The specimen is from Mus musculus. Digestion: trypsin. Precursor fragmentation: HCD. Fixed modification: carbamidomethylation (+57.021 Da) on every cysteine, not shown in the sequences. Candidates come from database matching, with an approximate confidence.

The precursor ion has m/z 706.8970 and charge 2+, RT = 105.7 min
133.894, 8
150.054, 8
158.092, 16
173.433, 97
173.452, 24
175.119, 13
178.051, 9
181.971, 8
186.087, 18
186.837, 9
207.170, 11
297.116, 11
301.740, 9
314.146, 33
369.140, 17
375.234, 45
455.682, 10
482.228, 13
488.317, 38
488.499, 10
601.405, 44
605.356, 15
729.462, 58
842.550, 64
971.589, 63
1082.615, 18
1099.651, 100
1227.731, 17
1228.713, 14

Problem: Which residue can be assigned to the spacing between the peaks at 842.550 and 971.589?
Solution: That is a gap of 129.039, so it matches glutamate (E) (residue mass 129.043).

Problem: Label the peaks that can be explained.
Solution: 1099.651 -> y9, 842.550 -> y7, 971.589 -> y8, 729.462 -> y6, 375.234 -> y3, 601.405 -> y5, 488.317 -> y4, 314.146 -> b3, 186.087 -> b2, 1082.615 -> y9-NH3, 158.092 -> a2, 605.356 -> y10-H2O++, 175.119 -> y1, 297.116 -> b3-NH3

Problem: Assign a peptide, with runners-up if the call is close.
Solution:
1. NAQQELQIISLR	firm

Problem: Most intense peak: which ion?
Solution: m/z 1099.651 corresponds to y9, i.e. the last 9 residues (QELQIISLR), charge 1+.

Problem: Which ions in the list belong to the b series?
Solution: b2 and b3.

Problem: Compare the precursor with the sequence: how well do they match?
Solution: Error in ppm: +0.8 (calculated m/z 706.8964).

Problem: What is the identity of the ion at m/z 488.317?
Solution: The peak at m/z 488.317 belongs to y4, i.e. the last 4 residues (ISLR), charge 1+.